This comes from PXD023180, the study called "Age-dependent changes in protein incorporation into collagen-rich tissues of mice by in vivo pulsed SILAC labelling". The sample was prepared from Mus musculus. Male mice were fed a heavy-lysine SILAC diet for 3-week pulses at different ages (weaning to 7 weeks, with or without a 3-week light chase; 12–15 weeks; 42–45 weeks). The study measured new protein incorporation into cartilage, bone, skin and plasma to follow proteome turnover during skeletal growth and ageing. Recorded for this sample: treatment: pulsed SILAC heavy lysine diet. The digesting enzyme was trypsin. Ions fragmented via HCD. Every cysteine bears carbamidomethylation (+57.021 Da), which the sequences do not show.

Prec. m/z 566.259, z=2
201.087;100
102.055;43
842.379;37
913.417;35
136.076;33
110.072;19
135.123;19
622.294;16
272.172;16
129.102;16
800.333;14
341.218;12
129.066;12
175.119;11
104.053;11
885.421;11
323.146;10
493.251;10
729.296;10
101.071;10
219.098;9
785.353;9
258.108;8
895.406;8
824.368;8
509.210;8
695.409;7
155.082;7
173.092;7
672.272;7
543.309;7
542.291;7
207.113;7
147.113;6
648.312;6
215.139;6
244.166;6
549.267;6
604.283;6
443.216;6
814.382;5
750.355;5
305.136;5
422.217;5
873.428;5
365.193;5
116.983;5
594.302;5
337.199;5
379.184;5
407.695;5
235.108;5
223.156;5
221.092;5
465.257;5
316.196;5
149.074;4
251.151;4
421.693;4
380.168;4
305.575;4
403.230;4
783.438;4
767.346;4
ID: IGGHGAEYGAEA
Est. probability: 0.99
Molecular formula: C48H70N14O18 | Calculated mass: 1130.4993 Da | Specificity: one end was not made by the enzyme | Stretches of unproven order: I1-H4, E11-A12
Assigned peaks: 101.071 [internal-GA-CO], 102.055 [imm. E], 110.072 [imm. H], 129.066 [internal-GA], 136.076 [imm. Y], 201.087 [y2-H2O], 219.098 [y2], 221.092 [internal-YG], 258.108 [internal-GAE], 323.146 [internal-GHGA], 337.199 [a4], 365.193 [b4], 421.693 [b9++], 422.217 [b5], 465.257 [a6], 493.251 [b6], 594.302 [a7], 604.283 [b7-H2O], 622.294 [b7], 767.346 [b8-H2O], 785.353 [b8], 814.382 [a9], 824.368 [b9-H2O], 842.379 [b9], 885.421 [a10], 895.406 [b10-H2O], 913.417 [b10]